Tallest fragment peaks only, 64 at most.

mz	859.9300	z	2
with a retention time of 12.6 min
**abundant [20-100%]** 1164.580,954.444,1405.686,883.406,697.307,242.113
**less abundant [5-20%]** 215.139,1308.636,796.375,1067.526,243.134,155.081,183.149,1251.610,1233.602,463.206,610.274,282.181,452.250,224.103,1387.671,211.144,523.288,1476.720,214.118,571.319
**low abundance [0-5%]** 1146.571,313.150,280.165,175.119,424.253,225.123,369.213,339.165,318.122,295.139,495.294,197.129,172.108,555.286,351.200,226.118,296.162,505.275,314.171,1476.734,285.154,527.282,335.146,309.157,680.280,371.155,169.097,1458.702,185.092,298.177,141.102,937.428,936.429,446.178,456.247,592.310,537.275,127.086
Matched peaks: 127.086 -> internal PG-28, 141.102 -> internal AP-28, 155.081 -> internal PG, 169.097 -> internal AP, 175.119 -> y1, 183.149 -> internal PI-28, 185.092 -> internal SP, 211.144 -> internal PI, 215.139 -> a2, 224.103 -> internal PGS-18, 225.123 -> b2-18, 226.118 -> internal APG, 242.113 -> internal PGS, 243.134 -> b2, 280.165 -> internal SPI-18, 282.181 -> internal LAP, 296.162 -> b3-18, 298.177 -> internal SPI, 313.150 -> internal APGS, 314.171 -> b3, 318.122 -> y2-17, 335.146 -> y2, 339.165 -> internal PGSP, 369.213 -> internal SPIA, 446.178 -> y4-17, 452.250 -> internal PGSPI, 463.206 -> y4, 523.288 -> internal PGSPIA, 610.274 -> y5, 680.280 -> y6-17, 697.307 -> y6, 796.375 -> y7, 883.406 -> y8, 936.429 -> y9-18, 937.428 -> y9-18 isotope, 954.444 -> y9, 1067.526 -> y10, 1146.571 -> y11-18, 1164.580 -> y11, 1233.602 -> y12-18, 1251.610 -> y12, 1308.636 -> y13, 1387.671 -> y14-18, 1405.686 -> y14, 1458.702 -> y15-18, 1476.720 -> y15
Proposed peptide: ELAPGSPIASVSFGAC[+57.0215]R, high, 99%
Modified residues: carbamidomethylation on C16; Theoretical neutral mass: 1717.8458 Da; Mass error: -0.2 ppm; Backbone bonds with an ion: 14 of 16; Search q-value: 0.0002; Observed mass: 1717.845 Da; Residues whose order the peaks leave open: E1-L2, G14-A15

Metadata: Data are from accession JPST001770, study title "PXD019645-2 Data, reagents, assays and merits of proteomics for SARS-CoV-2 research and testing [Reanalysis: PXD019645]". Digestion was done with trypsin. Which instrument? Orbitrap Fusion Lumos.